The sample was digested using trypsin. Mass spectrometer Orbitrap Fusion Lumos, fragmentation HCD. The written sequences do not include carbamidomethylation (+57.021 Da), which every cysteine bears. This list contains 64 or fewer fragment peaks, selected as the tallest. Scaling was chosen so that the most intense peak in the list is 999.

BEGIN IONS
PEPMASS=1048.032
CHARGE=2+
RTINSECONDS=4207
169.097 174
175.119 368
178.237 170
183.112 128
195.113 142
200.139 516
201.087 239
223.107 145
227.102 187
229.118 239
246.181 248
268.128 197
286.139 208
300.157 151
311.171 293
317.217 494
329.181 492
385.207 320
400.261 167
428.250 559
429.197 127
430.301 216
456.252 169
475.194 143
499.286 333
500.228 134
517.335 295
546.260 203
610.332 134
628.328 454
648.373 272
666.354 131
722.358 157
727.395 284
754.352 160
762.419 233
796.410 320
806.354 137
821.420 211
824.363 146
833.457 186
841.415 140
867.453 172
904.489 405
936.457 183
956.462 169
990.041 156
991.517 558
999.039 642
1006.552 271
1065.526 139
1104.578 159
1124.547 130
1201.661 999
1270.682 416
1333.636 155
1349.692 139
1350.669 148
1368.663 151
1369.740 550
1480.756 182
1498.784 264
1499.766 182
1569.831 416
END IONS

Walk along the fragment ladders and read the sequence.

The 2+ precursor at m/z 1048.032 corresponds to a neutral mass of 2094.049 Da.

y-ion ladder, read starting at the C-terminus, from H2O plus a proton (19.018):
y2 246.181: +227.163 = possibly K + V (order not shown)
y3 317.217: +71.036 = A
y4 430.301: +113.084 = L/I
y5 517.335: +87.034 = S
y6 648.373: +131.038 = M
y7 762.419: +114.046 = N
y8 833.457: +71.038 = A
y9 904.489: +71.032 = A
y10 991.517: +87.028 = S
y12 1201.661: +210.144 = possibly L/I + P (order not shown)
y13 1368.663: +167.002 = S(+79.97)
From: last y ion; to: whole peptide (MH+); difference: 726.39 = a stretch of undetermined residues

With a proton (1.007) as the starting point, the b ladder from the N-terminus reads:
b2 200.139: +199.132 = possibly A + K (order not shown)
b3 329.181: +129.042 = E
b4 428.250: +99.069 = V
b5 499.286: +71.036 = A
b6 628.328: +129.042 = E
b7 727.395: +99.067 = V
b? 1333.636: +606.241 = a stretch of undetermined residues

Putting the steps together: {199.132}EVAEVS(ph){210.144}SAANMSLA{227.163}. This is not a full sequence. Mass does not tell L from I, so L stands for either.

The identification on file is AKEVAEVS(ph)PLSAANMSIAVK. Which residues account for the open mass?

199.132 Da is AK, whose residues add up to 199.132.
210.144 Da is PL, whose residues add up to 210.137.
227.163 Da is VK, whose residues add up to 227.163.
Whole peptide: calculated 2094.043 Da, measured 2094.049.

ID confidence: near certain
Marked peaks:
y2 +VK	246.181
y3 +A	317.217
y4 +I	430.301
y5 +S	517.335
y6 +M	648.373
y7 +N	762.419
y8 +A	833.457
y9 +A	904.489
y10 +S	991.517
y12 +PL	1201.661
y13 +S(ph)	1368.663
b2 +AK	200.139
b3 +E	329.181
b4 +V	428.250
b5 +A	499.286
b6 +E	628.328
b7 +V	727.395
b13	1333.636
y13-H3PO4	1270.682
y14-H3PO4	1369.740
y15-H3PO4	1498.784
y16-H3PO4	1569.831
b2-NH3	183.112
b3-H2O	311.171
b8-H3PO4	796.410
b10-H3PO4	1006.552
b14-H3PO4	1349.692
b15-H3PO4	1480.756
p-H3PO4²⁺	999.039
internal-AE	201.087
internal-EV	229.118
internal-EVA	300.157
internal-EVAE	429.197